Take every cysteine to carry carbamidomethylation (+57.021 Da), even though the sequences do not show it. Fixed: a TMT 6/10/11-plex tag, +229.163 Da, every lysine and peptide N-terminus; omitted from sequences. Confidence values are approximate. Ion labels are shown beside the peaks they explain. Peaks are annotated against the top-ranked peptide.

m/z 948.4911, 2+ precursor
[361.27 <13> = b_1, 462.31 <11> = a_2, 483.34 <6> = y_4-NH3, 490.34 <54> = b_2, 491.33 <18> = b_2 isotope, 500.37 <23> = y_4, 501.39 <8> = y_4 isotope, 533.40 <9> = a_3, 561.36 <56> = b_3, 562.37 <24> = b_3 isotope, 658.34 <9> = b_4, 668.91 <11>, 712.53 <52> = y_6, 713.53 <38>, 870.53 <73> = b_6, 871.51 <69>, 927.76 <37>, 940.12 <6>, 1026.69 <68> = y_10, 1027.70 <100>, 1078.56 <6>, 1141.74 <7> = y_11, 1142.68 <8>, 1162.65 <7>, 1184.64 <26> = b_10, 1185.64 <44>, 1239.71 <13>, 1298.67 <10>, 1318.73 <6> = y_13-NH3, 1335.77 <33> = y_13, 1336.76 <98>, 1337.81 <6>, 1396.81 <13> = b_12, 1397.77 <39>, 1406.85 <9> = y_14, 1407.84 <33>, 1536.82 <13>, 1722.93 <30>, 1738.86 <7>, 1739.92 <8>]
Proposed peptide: MEAPPDGAADLVPLDR
Conf.: 99%
Molecular formula: C79[13C]4H135N20[15N]O27S
Calculated monoisotopic mass: 1894.9662 Da
Precursor mass error: +0.8 ppm
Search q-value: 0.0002
Source protein: Calmodulin-regulated spectrin-associated protein 1 (CAMSAP1, Q5T5Y3)
Organism: Homo sapiens
Residues the ladder does not order: G7-D10, L11-V12, P13-R16

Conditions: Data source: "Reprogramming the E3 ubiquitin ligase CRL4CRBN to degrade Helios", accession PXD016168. The origin of the sample is Homo sapiens. Sample details: run type: fraction series; strain: Jurkat; material: cells; health: T-cell acute lymphoblastic leukemia cell line; time: 4 hours; tmt channels: vehicle (DMSO) x3, ALV1 1 µM, ALV2 1 µM; fraction: 24. The proteins were cleaved with trypsin. Acquired on Orbitrap Fusion Lumos with CID. Expect fragment mass errors of up to 0.5 m/z.